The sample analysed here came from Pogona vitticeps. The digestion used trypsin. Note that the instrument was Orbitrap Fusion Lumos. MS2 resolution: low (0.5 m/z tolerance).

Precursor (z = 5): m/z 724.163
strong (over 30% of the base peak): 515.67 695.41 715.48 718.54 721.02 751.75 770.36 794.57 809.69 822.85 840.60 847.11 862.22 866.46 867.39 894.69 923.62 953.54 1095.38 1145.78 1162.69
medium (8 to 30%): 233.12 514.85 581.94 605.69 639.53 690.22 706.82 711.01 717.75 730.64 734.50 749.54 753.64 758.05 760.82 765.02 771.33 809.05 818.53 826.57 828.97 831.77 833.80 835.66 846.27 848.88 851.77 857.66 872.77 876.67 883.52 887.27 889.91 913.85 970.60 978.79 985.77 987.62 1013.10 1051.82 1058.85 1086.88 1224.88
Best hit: AC[+57.0215]VIHGSDLKDMTSEQLDDILRFHTEIVFAR
Probability correct: 99%
Formula: C157H250N44O50S2
Calculated mass: 3615.7814 Da
Taxon: Pogona vitticeps
Observed mass: 3615.779 Da
Residues whose order the peaks leave open: A1-H5, G6-L9, D11-M12, D19-H24, E26-R31
Peak annotations:
730.64 → y18+++
734.50 → y6
809.05 → y13++
818.53 → y7-NH3
822.85 → b15++
835.66 → y7
846.27 → y21+++
866.46 → y14++
887.27 → b16++
953.54 → b9
1013.10 → y26+++
1051.82 → y17++
1058.85 → b19++ or y27+++
1095.38 → y18++
1145.78 → y19++
1162.69 → b21-H2O++